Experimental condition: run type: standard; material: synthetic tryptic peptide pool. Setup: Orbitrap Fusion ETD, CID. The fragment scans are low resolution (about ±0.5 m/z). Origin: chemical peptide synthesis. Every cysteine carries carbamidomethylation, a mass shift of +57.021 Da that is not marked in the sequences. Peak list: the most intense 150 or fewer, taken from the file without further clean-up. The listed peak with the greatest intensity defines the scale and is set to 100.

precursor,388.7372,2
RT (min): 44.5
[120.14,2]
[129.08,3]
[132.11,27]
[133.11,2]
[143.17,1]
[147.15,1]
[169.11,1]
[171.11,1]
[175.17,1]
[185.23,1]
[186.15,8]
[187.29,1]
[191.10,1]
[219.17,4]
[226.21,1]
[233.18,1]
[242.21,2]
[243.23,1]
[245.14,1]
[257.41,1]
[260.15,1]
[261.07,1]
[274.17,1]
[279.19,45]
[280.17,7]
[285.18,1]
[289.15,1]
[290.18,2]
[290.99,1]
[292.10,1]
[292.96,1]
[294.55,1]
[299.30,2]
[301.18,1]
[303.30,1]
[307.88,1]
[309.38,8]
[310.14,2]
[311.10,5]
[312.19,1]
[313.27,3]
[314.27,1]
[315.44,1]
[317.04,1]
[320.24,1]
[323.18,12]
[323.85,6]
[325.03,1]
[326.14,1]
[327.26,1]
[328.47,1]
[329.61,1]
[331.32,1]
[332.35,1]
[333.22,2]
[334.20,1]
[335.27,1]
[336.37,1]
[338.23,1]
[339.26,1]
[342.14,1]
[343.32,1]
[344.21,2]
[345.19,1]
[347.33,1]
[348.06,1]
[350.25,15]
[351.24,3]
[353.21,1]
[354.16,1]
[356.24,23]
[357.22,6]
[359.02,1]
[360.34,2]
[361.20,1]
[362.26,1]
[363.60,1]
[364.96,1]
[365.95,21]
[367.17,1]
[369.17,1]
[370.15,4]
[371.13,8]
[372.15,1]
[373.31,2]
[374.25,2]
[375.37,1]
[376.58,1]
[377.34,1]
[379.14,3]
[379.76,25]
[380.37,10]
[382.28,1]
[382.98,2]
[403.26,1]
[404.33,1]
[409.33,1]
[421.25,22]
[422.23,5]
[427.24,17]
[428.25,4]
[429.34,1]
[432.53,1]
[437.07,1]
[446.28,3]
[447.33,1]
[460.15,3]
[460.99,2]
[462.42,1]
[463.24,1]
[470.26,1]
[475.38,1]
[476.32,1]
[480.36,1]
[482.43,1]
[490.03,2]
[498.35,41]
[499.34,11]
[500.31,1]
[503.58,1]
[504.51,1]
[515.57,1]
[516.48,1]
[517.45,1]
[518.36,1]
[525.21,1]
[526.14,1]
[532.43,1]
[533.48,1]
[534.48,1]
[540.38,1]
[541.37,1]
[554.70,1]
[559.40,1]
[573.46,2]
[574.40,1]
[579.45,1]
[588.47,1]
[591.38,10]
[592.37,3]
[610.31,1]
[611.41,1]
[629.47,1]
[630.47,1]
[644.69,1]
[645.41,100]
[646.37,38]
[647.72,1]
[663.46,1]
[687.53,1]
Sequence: GKGLAAFL 99%
Error: +0.8 ppm
Cleavages seen: 5 of 7
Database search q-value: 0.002
Measured neutral mass: 775.460 Da
Cleavage: one end was not made by the enzyme
Order not fixed by the main ion series: G1-K2, G3-L4
Matched peaks: y(1) at 132.11 | y(2) at 279.19 | y(3) at 350.25 | y(4) at 421.25 | y(6) at 591.38 | b(2) at 186.15 | b(4) at 356.24 | b(5) at 427.24 | b(6) at 498.35 | b(7) at 645.41 | b(7)^2 at 323.18 | parent-18^2 at 379.76 | y(3)+i at 351.24 | b(4)+i at 357.22 | y(4)+i at 422.23 | b(5)+i at 428.25 | b(6)+i at 499.34 | y(6)+i at 592.37 | b(7)+i at 646.37